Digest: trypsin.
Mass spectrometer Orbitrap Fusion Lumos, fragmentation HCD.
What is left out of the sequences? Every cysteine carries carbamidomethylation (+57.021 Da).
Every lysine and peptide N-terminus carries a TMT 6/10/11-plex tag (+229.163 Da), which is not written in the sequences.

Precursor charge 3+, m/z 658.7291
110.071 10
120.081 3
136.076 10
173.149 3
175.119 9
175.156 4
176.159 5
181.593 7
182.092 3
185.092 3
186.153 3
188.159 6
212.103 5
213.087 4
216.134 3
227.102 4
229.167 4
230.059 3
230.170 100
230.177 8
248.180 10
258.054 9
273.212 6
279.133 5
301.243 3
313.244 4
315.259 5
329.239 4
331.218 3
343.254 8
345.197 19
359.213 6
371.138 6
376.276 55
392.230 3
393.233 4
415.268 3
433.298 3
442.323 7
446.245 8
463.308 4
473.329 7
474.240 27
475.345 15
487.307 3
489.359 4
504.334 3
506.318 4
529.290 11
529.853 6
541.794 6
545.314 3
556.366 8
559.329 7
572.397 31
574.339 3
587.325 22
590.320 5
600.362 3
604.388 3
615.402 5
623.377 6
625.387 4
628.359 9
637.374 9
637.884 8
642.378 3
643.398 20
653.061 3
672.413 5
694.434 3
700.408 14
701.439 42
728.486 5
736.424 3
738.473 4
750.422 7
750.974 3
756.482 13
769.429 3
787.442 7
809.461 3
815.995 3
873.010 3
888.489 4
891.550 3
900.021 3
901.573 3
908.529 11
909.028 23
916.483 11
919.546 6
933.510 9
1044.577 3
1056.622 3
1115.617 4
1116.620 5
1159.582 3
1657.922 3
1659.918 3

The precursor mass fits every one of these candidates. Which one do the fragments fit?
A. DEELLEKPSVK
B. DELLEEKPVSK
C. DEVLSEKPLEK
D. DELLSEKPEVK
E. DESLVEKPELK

DELLSEKPEVK, option D. Matching b and y ions: 6 for A, 9 for B, 5 for C, 16 for D and 5 for E.

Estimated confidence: 99%
Interpreted peaks: {"tag ion": 230.170, "b1": 345.197, "y1": 376.276, "a2": 446.245, "b2": 474.240, "y2": 475.345, "y5++": 529.853, "a3": 559.329, "internal SEK": 574.339, "b3": 587.325, "y3": 604.388, "b7++": 637.374, "y7++": 637.884, "a4": 672.413, "y8++": 694.434, "b4": 700.408, "y4": 701.439, "b9++": 750.422, "y9++": 750.974, "b5-H2O": 769.429, "b5": 787.442, "a6": 888.489, "b6": 916.483}